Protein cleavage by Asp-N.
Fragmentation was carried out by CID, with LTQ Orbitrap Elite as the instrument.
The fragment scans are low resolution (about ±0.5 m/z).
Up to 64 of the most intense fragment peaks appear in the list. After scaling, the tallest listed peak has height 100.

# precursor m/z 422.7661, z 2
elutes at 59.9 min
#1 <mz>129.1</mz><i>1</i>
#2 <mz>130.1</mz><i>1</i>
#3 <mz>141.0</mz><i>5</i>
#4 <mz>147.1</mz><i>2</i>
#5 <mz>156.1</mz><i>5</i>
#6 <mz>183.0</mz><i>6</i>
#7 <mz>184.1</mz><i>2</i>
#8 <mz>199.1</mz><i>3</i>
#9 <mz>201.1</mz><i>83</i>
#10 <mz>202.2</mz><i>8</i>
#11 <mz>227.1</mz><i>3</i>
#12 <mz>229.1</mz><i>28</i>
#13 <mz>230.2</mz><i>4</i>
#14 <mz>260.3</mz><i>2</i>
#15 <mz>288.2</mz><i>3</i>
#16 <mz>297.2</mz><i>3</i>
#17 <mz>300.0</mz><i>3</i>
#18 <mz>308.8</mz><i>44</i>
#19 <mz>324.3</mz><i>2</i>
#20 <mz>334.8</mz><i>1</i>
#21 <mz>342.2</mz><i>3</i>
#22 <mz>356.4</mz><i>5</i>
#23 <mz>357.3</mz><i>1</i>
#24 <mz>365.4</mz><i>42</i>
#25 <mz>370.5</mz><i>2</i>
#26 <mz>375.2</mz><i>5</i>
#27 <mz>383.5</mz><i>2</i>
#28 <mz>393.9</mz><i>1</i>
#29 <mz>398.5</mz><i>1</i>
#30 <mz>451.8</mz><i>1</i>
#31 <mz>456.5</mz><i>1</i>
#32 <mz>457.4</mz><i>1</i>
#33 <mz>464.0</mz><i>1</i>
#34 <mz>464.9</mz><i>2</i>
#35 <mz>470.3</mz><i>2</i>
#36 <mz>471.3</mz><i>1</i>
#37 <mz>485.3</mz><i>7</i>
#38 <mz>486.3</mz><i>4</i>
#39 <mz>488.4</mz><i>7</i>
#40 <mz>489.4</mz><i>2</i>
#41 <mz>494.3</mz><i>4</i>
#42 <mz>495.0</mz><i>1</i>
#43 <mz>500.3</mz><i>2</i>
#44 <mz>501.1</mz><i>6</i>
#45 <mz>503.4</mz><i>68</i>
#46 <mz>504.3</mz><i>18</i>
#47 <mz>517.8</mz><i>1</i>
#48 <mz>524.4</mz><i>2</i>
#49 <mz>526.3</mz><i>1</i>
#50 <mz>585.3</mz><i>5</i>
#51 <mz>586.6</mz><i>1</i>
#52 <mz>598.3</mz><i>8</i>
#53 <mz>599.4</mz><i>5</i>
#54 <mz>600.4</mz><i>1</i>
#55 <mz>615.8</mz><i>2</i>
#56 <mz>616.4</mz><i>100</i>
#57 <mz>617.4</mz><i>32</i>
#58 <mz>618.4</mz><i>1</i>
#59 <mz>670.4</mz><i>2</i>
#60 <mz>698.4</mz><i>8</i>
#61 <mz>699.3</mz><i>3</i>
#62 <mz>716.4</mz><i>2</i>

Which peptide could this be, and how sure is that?
DILSRLK (0.95)

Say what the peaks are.
y5 at 616.4 | a2 at 201.1 | y4 at 503.4 | y5²⁺ at 308.8 | y6²⁺ at 365.4 | y5 isotope at 617.4 | b2 at 229.1 | y4 isotope at 504.3 | b6 at 698.4 | y5-H2O at 598.3 | y4-H2O at 485.3 | b5 at 585.3 | b6 isotope at 699.3 | b3 at 342.2 | y1 at 147.1

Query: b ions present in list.
b2, b3, b5 and b6.

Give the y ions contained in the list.
y1, y4, y5 and y6.

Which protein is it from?
Heat shock protein sti1 homolog (sti1, Q9USI5), residues 373 to 379 (shared; other genes: 2).

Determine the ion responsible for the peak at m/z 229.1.
At m/z 229.1: b2, corresponding to the first 2 residues (DI), charge 1+.